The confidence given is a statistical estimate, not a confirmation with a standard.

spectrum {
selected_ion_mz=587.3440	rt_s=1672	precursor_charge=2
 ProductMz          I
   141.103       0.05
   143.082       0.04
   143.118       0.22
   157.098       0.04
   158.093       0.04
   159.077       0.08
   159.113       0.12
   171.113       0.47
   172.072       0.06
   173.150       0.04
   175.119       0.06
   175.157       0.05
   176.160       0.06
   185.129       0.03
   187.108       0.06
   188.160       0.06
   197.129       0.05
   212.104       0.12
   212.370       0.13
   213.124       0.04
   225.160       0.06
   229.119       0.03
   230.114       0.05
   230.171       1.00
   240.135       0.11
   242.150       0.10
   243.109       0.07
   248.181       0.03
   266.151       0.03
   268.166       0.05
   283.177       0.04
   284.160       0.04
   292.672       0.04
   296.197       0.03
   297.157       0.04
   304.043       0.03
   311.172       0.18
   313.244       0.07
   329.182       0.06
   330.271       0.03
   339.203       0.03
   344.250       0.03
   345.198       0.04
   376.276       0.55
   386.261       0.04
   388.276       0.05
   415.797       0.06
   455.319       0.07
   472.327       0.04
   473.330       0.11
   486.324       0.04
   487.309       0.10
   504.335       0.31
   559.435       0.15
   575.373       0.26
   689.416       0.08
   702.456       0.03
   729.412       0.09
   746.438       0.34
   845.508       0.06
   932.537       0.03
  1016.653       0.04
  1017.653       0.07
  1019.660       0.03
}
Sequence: VAASVGNAQK[TMT6plex]
Reliability: 99%
Mods: a TMT 6/10/11-plex tag on K10 | Theoretical neutral mass: 1172.6716 Da | Precursor error: +1.6 ppm | Share of listed intensity explained: 69% | Cleavages seen: 8 of 9 | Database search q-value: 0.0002 | From protein: PDZ and LIM domain protein 1 (Pdlim1, O70400) | Protein positions: 245-254 | Observed mass: 1172.673 Da | Residues whose order the peaks leave open: V1-A2
Fragment assignments:
mz,ion
143.082,AA internal
143.118,a2
157.098,VG internal
159.077,AS internal
159.113,SV-CO internal
171.113,b2
172.072,GN internal
187.108,SV internal
212.104,AAS-H2O internal
230.114,AAS internal
230.171,intact tag
242.150,b3
243.109,GNA internal
311.172,b4-H2O
329.182,b4
376.276,y1
486.324,y2-H2O
487.309,y2-NH3
504.335,y2
575.373,y3
689.416,y4
729.412,y5-NH3
746.438,y5
845.508,y6
932.537,y7

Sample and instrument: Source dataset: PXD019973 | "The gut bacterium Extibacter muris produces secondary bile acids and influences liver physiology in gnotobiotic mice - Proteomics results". The material is from Mus musculus. Mice were colonized from birth with the minimal microbiota Oligo-MM with or without Extibacter muris and fed a low-fat or high-fat diet for eight weeks. Liver proteomes were measured by TMT-labelled untargeted proteomics to assess the effect of E. muris colonization. Sample conditions: material: liver. Digestion of the proteins employed trypsin. The experiment used Q Exactive HF as its mass spectrometer.